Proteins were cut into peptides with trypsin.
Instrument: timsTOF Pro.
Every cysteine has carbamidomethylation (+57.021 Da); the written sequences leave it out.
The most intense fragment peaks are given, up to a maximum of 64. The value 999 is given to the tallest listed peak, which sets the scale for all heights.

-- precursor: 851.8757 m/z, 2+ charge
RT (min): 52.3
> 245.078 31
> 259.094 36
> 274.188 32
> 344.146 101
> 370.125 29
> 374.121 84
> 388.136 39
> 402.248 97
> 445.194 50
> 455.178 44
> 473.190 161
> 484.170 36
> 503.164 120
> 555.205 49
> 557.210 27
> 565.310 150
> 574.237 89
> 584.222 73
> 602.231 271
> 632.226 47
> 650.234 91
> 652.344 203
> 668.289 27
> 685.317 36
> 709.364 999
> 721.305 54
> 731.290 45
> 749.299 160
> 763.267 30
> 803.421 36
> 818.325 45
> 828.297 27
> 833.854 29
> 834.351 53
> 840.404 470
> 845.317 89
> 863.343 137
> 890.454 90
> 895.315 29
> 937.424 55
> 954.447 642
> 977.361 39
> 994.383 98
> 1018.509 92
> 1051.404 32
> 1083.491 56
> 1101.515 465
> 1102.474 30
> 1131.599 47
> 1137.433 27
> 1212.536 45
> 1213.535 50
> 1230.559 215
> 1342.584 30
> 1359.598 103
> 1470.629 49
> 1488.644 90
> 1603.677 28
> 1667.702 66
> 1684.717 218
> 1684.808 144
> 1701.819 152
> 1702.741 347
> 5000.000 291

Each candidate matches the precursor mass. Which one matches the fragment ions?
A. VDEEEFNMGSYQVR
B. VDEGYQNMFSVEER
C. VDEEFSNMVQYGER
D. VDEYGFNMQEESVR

Answer: A
b and y ions matched in the spectrum: 19 for A, 4 for B, 8 for C and 5 for D.

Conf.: high, 99%
Peak assignments: 245.078 -> internal DE, 259.094 -> internal EE, 274.188 -> y2, 344.146 -> b3, 370.125 -> internal EEE-18, 374.121 -> internal DEE, 388.136 -> internal EEE, 402.248 -> y3, 445.194 -> a4, 455.178 -> b4-18, 473.190 -> b4, 503.164 -> internal DEEE, 565.310 -> y4, 574.237 -> a5, 584.222 -> b5-18, 602.231 -> b5, 652.344 -> y5, 709.364 -> y6, 721.305 -> a6, 731.290 -> b6-18, 749.299 -> b6, 840.404 -> y7, 863.343 -> b7, 937.424 -> y8-17, 954.447 -> y8, 977.361 -> b8-17, 994.383 -> b8, 1051.404 -> b9, 1101.515 -> y9, 1213.535 -> y10-17, 1230.559 -> y10, 1342.584 -> y11-17, 1359.598 -> y11, 1470.629 -> y12-18, 1488.644 -> y12, 1603.677 -> y13, 1702.741 -> precursor